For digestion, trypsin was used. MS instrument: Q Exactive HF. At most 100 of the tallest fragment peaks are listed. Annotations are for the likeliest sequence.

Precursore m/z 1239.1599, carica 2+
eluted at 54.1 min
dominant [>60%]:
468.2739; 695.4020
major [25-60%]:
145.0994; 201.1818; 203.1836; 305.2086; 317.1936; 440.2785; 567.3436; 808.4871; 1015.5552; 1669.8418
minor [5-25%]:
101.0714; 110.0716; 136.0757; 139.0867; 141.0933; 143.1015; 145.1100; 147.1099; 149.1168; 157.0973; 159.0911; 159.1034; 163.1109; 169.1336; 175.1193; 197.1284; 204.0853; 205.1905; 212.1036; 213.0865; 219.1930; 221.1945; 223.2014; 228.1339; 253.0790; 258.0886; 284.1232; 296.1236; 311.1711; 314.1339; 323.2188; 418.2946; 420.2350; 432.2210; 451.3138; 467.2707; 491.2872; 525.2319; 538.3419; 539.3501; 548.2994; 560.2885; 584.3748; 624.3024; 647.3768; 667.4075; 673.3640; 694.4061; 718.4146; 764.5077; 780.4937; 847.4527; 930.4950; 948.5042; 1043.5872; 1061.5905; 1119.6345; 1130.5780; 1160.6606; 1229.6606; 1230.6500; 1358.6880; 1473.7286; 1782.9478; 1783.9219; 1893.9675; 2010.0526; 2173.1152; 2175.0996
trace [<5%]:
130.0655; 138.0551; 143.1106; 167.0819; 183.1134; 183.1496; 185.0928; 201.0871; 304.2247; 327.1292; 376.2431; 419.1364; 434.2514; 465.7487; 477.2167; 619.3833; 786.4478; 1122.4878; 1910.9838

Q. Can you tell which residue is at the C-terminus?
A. Arginine, written R.

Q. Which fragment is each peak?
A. {"y1 +R": 175.1193, "y3 +AA": 317.1936, "y4 +D": 432.2210, "y6 +LQ": 673.3640, "y7 +L": 786.4478, "y9 +TQ": 1015.5552, "y10 +D": 1130.5780, "y11 +V": 1229.6606, "y12 +E": 1358.6880, "y13 +D": 1473.7286, "y15 +PV": 1669.8418, "y17 +QL": 1910.9838, "y18 +V": 2010.0526, "b1 +[iTRAQ8plex]-Y": 468.2739, "b2 +V": 567.3436, "b3 +Q": 695.4020, "b4 +L": 808.4871, "b7 +PVD": 1119.6345, "y17-NH3": 1893.9675, "a1": 440.2785, "a2": 539.3501, "a3": 667.4075, "a4": 780.4937, "precursor-NH3^2": 1230.6500, "int PV-CO": 169.1336, "int PV": 197.1284, "int VQ": 228.1339, "imm. Q": 101.0714, "imm. Y": 136.0757}

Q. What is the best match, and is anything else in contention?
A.
1. [iTRAQ8plex]-YVQLPVDEVDTQLLQDAAR	0.99

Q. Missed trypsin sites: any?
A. It has none.

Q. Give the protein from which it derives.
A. U6 snRNA-associated Sm-like protein LSm2 (C7M84_001605, A0A423TT89), residues 69 to 87.